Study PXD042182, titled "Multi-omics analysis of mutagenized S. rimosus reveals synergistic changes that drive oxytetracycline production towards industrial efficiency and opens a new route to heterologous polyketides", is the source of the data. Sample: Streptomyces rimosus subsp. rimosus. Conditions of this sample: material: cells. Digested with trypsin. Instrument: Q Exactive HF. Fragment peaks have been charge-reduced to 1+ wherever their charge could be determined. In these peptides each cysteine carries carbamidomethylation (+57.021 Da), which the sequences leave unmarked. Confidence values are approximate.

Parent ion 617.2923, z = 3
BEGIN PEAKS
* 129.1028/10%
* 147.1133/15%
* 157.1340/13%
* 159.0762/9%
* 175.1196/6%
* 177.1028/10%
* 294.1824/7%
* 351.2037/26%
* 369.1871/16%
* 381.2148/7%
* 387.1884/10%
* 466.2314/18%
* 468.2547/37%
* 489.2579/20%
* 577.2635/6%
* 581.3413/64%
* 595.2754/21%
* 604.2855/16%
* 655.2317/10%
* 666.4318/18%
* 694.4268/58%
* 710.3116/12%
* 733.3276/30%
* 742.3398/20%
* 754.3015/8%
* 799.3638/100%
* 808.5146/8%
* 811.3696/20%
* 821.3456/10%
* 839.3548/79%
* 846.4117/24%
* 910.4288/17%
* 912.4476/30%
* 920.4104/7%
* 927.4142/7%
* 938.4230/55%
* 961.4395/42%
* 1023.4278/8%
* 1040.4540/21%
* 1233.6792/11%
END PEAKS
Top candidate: ALTGHDDEVIGFEDGFK, confident
Chemical formula: C82H120N20O29
Precursor error: +1.1 ppm
Bond coverage: 9 of 16
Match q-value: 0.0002
From protein: ATP-dependent 6-phosphofructokinase (pfp, A0ABY3YYY4)
Residues: 26-42
Neutral mass: 1848.855 Da
Order not shown by the fragments: A1-D7, F12-E13
Annotation: y1 (147.1133), y2 (294.1824), y3 (351.2037), y4 (466.2314), y6 (742.3398), y7 (799.3638), y8 (912.4476), b7 (710.3116), b8 (839.3548), b9 (938.4230), y1-H2O (129.1028), b8-H2O (821.3456), b9-H2O (920.4104), a2 (157.1340), a9 (910.4288), int(TG) (159.0762)